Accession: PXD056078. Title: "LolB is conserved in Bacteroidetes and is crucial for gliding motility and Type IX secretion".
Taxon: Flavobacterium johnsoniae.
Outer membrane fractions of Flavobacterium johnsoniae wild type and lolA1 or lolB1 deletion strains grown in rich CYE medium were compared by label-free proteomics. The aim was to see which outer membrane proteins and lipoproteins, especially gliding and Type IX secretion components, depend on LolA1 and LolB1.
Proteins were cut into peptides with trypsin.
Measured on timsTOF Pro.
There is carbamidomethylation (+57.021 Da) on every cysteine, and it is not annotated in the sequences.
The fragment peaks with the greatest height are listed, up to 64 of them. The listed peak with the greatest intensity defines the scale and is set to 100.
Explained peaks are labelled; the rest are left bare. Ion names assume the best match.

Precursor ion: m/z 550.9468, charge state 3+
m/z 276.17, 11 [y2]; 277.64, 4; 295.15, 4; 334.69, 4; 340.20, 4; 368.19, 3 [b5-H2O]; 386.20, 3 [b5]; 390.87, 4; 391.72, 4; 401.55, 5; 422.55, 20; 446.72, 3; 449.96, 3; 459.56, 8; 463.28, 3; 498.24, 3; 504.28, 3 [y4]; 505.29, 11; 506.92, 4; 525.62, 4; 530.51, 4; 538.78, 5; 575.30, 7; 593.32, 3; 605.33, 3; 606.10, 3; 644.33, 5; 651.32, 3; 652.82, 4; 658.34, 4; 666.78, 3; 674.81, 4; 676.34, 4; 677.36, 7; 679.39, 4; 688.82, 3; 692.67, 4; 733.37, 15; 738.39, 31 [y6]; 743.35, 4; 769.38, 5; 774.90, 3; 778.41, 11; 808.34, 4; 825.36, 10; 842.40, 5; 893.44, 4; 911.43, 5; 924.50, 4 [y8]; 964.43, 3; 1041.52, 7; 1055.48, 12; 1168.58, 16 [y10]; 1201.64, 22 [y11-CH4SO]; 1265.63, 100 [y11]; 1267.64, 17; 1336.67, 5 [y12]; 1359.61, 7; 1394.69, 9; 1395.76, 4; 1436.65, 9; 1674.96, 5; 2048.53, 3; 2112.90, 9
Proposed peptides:
1. ASVGAPPM[Oxidation]SVPHIDTR | fairly confident
Calculated mass: 1649.8195 Da | Precursor mass error: -0.6 ppm | Backbone bonds with an ion: 7 of 15 | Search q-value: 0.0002 | Protein: Probable malate:quinone oxidoreductase (mqo, A5FGX2) | Position in protein: 294-309 | Order not fixed by the main ion series: A1-G4, P7-M8, S9-V10, P11-H12, I13-D14, T15-R16